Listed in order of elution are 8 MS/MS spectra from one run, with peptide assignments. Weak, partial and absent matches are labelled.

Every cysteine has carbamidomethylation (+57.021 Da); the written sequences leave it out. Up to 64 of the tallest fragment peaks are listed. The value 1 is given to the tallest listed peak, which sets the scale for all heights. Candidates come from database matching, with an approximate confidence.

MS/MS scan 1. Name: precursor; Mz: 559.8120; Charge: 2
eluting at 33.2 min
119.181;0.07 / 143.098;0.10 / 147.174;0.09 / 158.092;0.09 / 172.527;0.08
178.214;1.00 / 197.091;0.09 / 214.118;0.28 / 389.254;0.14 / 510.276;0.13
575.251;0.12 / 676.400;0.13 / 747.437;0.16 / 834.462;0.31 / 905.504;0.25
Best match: VNASASSLK(gg)K
Certainty: moderate, 75%
Alternatives: VNASASSLKK(gg) [very weak, 25%]
Localization is not certain.
Annotation for the leading candidate: y7 at 834.462 | b2 at 214.118 | y8 at 905.504 | y6 at 747.437 | y2 at 389.254 | y9(2+) at 510.276 | y5 at 676.400 | b2-NH3 at 197.091

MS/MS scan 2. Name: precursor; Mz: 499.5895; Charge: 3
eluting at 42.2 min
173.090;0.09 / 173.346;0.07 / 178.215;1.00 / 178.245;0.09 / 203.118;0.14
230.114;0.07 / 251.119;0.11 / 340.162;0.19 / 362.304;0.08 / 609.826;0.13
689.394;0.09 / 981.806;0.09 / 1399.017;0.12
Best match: FMADTK(gg)IADSKR
Certainty: weak, 55%
Alternatives: none
Annotation: y10(2+) at 609.826 | a2 at 251.119 | y6 at 689.394

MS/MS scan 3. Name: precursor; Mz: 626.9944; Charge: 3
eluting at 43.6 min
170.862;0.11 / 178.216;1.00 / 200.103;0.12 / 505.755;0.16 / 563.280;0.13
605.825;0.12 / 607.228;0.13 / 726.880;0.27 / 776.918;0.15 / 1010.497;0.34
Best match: AGGAAVVITEPEHTK(gg)ER
Certainty: weak, 60%
Alternatives: none
Annotation: y7 at 1010.497 | y11(2+) at 726.880 | y7(2+) at 505.755 | int. GAA at 200.103

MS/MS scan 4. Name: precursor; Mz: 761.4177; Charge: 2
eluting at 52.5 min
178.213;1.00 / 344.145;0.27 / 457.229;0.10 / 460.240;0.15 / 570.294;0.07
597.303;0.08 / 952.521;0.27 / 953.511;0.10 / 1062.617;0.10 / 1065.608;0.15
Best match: IDDLIK(gg)LHPESK
Certainty: strong, 90%
Alternatives: none
Annotation: b3 at 344.145 | y7 at 952.521 | y4 at 460.240 | y8 at 1065.608 | b4 at 457.229 | y5 at 597.303

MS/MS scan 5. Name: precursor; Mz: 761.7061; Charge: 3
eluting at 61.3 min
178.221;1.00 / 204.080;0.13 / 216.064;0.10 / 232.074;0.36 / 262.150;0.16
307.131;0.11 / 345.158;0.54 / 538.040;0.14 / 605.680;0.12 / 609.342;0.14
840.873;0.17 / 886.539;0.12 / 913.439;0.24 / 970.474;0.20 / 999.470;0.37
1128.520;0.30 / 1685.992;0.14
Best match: CALLAAQANK(gg)ESSSESFISR
Certainty: strong, 90%
Alternatives: none
Annotation: b3 at 345.158 | y9 at 999.470 | b2 at 232.074 | y10 at 1128.520 | y2 at 262.150 | a2 at 204.080

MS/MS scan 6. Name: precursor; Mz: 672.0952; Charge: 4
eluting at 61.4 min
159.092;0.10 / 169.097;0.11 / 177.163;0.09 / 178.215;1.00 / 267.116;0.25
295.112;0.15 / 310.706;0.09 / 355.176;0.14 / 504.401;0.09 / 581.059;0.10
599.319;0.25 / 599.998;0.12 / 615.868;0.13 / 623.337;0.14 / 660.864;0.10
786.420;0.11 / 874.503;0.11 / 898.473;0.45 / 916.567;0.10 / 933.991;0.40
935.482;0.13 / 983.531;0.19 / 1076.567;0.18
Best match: MYAPAWVAPEALQKK(gg)PEDTNRR
Certainty: very weak, 35%
Alternatives: MYAPAWVAPEALQK(gg)KPEDTNRR [very weak, 25%]
Localization is not certain.
Annotation for the leading candidate: y14(2+) at 898.473 | y15(2+) at 933.991 | a2 at 267.116 | y14(3+) at 599.319 | y16(2+) at 983.531 | y17(2+) at 1076.567 | b2 at 295.112 | int. PAW at 355.176 | int. AP at 169.097 | imm. W at 159.092

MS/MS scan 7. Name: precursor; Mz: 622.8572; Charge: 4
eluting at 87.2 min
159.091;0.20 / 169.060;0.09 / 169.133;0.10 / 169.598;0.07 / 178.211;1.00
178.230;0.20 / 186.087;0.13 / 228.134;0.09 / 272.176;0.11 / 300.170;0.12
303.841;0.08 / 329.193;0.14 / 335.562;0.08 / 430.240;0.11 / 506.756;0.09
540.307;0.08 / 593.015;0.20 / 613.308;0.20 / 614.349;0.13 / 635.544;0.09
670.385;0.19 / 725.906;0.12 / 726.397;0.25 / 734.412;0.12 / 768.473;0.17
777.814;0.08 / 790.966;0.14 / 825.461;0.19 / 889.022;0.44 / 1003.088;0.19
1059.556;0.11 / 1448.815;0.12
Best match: GQWINLPVLQLTK(gg)DPLKTPGR
Certainty: strong, 85%
Alternatives: GQWINLPVLQLTKDPLK(gg)TPGR [very weak, 5%]
Localization is not certain.
Annotation for the leading candidate: y15(2+) at 889.022 | y15(3+) at 593.015 | imm. W at 159.091 | y11(2+) at 670.385 | y7 at 768.473 | y13(2+) at 790.966 | y3 at 329.193 | b2 at 186.087 | y12-NH3(2+) at 725.906 | y12(2+) at 734.412 | y4 at 430.240 | b2-NH3 at 169.060
Further peaks fit a co-eluting peptide: SVYAVLGFSFR (2+, m/z 623.34): y5 at 613.308 | y6 at 726.397 | y7 at 825.461 | y9 at 1059.556

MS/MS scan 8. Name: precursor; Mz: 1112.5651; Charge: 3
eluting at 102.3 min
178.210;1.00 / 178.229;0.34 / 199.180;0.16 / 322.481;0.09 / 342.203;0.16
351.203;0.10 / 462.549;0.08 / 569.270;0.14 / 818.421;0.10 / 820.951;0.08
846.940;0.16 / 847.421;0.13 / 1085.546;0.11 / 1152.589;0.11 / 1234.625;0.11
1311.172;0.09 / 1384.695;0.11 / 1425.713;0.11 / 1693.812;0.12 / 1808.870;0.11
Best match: LIDLNNGEGQIFTIDGPLCLK(gg)NVQSMFGK
Certainty: strong, 90%
Alternatives: none
Annotation: y14(2+) at 846.940 | a2 at 199.180 | b3 at 342.203 | y5 at 569.270 | y11 at 1425.713 | y9 at 1152.589 | y3 at 351.203 | y13(2+) at 818.421 | b23-H2O(2+) at 1311.172

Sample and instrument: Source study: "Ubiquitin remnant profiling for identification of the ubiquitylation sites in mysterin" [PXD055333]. Biological source: Homo sapiens. Sample conditions: strain: HEK293T; material: cells; genotype: mysterin RING finger and RZ finger mutant (H4014N/H4509A) overexpression; extract: K-ε-GG ubiquitin remnant peptide enrichment. The digestion used trypsin. Fragmentation was carried out by HCD, with Orbitrap Fusion Lumos as the instrument.